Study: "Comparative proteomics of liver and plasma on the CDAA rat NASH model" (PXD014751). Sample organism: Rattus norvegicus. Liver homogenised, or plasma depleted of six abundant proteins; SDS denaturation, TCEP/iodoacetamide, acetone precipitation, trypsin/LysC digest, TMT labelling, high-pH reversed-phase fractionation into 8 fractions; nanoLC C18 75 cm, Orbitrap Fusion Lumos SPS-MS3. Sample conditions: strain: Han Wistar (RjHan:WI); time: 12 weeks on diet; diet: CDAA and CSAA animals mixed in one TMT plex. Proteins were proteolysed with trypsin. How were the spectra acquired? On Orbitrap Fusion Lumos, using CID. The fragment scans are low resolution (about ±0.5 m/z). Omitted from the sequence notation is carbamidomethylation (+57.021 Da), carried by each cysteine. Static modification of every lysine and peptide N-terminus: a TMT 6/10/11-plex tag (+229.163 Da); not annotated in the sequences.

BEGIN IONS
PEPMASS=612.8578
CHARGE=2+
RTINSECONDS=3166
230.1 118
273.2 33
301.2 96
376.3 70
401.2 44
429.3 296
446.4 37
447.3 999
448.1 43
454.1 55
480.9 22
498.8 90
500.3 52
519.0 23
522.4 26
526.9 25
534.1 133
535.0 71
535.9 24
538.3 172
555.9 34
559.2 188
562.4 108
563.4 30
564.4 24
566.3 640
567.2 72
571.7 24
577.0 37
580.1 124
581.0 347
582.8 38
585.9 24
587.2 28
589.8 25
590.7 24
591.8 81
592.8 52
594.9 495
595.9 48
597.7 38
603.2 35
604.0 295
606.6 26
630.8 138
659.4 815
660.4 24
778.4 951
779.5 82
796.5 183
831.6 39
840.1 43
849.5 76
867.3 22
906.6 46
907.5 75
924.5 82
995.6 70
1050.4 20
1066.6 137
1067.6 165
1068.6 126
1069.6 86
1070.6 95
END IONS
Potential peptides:
  AQHPDAK (confident)
Modifications: only the fixed ones
Formula: C48[13C]8H91N13[15N]2O15
Bonds covered: 6 of 6
Order not shown by the fragments: none
Interpreted peaks: 376.3 (y1+) | 447.3 (y2+) | 562.4 (y3+) | 659.4 (y4+) | 796.5 (y5+) | 924.5 (y6+) | 301.2 (b1+) | 429.3 (b2+) | 566.3 (b3+) | 778.4 (b5+) | 849.5 (b6+) | 907.5 (y6-NH3+) | 831.6 (b6-H2O+) | 273.2 (a1+) | 401.2 (a2+) | 538.3 (a3+) | 604.0 (p-H2O++) | 448.1 (y2+ 13C) | 563.4 (y3+ 13C) | 567.2 (b3+ 13C) | 660.4 (y4+ 13C) | 779.5 (b5+ 13C)